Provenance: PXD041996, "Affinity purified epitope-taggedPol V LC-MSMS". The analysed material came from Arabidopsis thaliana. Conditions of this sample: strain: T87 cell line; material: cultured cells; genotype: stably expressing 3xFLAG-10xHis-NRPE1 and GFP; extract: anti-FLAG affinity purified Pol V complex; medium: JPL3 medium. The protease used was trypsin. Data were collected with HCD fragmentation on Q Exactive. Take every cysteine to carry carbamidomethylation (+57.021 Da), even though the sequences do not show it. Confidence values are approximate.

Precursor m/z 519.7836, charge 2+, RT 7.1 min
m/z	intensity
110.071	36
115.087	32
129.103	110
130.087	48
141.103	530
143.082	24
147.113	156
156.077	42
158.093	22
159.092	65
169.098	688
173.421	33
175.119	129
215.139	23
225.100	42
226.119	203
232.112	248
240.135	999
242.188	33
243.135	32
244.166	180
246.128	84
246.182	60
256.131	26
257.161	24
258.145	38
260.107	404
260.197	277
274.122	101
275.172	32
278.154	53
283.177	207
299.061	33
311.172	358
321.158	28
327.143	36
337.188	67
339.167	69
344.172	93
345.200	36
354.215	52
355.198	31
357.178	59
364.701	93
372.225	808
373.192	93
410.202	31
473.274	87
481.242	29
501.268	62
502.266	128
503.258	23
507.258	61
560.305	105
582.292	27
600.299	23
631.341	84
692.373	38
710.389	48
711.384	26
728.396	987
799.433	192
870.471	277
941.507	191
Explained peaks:
y1 +K	147.113
y2 +Q	275.172
y3 +P	372.225
y4 +T	473.274
y5 +S	560.305
y6 +A	631.341
y7 +P	728.396
y7++	364.701
y8 +A	799.433
y9 +A	870.471
y10 +A	941.507
b2 +PA	169.098
b3 +A	240.135
b4 +A	311.172
y1-H2O	129.103
y1-NH3	130.087
y2-H2O	257.161
y2-NH3	258.145
y3-H2O	354.215
y3-NH3	355.198
y7-H2O	710.389
a2	141.103
a4	283.177
int AA-CO	115.087
int AA	143.082
int PQ	226.119
int PAS	256.131
int PAST	357.178
int PASTPQ	582.292
Candidate peptides: {"PAAAPASTPQK": "99%"}
Mods: none
Formula: C45H75N13O15
Theoretical neutral mass: 1037.5506 Da
Precursor mass error: +2.0 ppm
Bonds covered: 10 of 10
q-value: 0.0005